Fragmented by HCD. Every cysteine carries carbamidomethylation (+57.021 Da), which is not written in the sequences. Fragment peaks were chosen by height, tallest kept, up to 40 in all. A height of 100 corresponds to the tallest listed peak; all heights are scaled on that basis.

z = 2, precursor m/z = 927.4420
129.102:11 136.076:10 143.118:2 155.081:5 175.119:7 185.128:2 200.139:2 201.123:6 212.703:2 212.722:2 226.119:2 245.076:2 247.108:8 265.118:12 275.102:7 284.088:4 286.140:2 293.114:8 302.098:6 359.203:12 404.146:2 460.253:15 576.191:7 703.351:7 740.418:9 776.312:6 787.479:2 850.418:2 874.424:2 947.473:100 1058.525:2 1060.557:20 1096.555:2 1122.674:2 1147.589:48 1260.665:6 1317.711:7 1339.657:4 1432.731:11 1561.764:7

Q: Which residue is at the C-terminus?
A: Arginine [R].

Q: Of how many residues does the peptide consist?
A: The peptide has 16 residues.

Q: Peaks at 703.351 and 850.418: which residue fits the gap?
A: The difference is 147.067, which corresponds to phenylalanine (F), residue mass 147.068.

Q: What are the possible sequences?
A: EYEDGLSLPFGWTPSR (prob. 99%)

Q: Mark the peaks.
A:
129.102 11 ?
136.076 10 Imm-Y
143.118 2 ?
155.081 5 ?
175.119 7 y1
185.128 2 ?
200.139 2 ?
201.123 6 int LS
212.703 2 ?
212.722 2 ?
226.119 2 ?
245.076 2 int ED
247.108 8 ?
265.118 12 a2
275.102 7 b2-H2O
284.088 4 int EDG-H2O
286.140 2 int DGL
293.114 8 b2
302.098 6 int EDG
359.203 12 y3
404.146 2 b3-H2O
460.253 15 y4
576.191 7 b5-H2O
703.351 7 y6
740.418 9 ?
776.312 6 b7-H2O
787.479 2 ?
850.418 2 y7
874.424 2 ?
947.473 100 y8
1058.525 2 ?
1060.557 20 y9
1096.555 2 ?
1122.674 2 ?
1147.589 48 y10
1260.665 6 y11
1317.711 7 y12
1339.657 4 ?
1432.731 11 y13
1561.764 7 y14

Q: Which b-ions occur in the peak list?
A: b2.

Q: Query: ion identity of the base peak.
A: m/z 947.473, ion y8, the last 8 residues (PFGWTPSR), charge 1+.